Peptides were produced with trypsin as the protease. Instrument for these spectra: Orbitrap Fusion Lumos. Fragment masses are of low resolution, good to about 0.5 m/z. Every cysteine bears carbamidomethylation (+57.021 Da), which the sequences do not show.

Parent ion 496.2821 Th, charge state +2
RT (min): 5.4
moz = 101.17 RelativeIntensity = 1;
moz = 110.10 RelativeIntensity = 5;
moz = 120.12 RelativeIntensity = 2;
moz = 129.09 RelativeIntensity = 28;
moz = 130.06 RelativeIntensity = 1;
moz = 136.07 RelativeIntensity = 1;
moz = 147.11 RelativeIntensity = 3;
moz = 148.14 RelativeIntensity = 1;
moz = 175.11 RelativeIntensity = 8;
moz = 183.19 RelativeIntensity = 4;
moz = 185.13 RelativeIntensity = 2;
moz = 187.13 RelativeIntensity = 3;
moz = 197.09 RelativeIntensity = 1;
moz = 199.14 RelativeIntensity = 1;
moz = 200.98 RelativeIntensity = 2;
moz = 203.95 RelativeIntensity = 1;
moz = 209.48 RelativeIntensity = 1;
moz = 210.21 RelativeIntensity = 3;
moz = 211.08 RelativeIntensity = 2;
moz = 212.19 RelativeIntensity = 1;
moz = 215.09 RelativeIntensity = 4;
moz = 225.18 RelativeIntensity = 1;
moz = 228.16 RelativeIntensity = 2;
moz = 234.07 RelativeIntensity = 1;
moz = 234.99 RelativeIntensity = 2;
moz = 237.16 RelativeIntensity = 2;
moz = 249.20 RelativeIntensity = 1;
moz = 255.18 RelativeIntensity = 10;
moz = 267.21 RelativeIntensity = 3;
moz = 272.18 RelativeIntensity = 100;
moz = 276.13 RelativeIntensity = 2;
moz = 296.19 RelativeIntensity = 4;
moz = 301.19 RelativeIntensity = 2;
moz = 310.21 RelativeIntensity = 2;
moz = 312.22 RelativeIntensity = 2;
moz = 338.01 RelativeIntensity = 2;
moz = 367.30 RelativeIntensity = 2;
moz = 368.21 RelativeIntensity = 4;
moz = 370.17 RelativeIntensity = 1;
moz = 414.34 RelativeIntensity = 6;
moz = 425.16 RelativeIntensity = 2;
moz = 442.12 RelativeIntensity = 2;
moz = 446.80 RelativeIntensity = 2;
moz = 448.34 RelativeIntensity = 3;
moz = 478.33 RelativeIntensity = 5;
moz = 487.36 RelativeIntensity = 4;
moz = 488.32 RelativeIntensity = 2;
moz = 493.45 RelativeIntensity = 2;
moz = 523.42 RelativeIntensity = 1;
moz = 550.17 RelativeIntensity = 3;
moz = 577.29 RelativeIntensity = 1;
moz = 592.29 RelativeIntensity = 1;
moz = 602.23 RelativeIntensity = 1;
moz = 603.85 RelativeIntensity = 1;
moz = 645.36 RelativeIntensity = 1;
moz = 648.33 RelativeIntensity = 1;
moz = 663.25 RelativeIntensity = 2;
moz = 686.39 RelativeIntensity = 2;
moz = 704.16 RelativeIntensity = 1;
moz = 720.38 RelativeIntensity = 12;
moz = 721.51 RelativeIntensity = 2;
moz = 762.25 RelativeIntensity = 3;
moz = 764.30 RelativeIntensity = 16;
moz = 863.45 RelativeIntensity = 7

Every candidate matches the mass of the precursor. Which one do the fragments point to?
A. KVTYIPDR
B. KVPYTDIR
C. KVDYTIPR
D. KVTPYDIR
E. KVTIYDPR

E: KVTIYDPR.

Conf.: 0.99
What each peak is: y1 175.11 | b2-H2O 210.21 | b2 228.16 | y2-NH3 255.18 | y2 272.18 | a3 301.19 | a4 414.34 | parent-H2O++ 487.36 | y4 550.17 | b6 720.38 | b6 iso1 721.51 | y6 764.30 | y7 863.45